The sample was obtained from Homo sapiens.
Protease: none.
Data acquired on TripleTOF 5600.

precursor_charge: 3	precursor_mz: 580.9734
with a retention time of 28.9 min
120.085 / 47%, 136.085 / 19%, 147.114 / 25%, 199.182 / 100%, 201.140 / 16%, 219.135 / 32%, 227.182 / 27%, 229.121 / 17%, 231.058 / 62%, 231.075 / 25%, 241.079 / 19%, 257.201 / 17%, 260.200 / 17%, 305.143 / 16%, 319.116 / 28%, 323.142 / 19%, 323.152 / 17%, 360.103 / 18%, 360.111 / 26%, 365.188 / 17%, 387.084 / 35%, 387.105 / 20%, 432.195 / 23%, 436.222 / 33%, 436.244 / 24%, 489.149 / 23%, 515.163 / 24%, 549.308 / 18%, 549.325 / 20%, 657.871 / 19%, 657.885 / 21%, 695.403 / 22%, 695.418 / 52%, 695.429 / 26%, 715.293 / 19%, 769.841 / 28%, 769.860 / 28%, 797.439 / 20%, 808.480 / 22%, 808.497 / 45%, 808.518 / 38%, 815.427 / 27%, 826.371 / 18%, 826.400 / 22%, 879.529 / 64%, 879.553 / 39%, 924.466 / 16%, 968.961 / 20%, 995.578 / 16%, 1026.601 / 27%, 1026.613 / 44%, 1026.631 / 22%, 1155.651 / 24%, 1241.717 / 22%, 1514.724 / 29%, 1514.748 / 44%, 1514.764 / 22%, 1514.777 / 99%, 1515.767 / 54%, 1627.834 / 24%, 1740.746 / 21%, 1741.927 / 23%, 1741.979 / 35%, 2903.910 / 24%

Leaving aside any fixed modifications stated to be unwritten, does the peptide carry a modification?
None.

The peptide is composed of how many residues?
15 residues.

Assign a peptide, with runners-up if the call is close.
LLDDEEFALANHLIK
Estimated probability: 90%

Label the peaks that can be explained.
y1 (147.114), y2 (260.200), y6 (695.418), y7 (808.497), y8 (879.553), y9 (1026.613), y10 (1155.651), y13 (1514.748), y14 (1627.834), a2 (199.182), internal DDE (360.103), internal DDEE (489.149)

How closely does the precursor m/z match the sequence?
The calculated m/z is 580.9771, so the error is -6.3 ppm.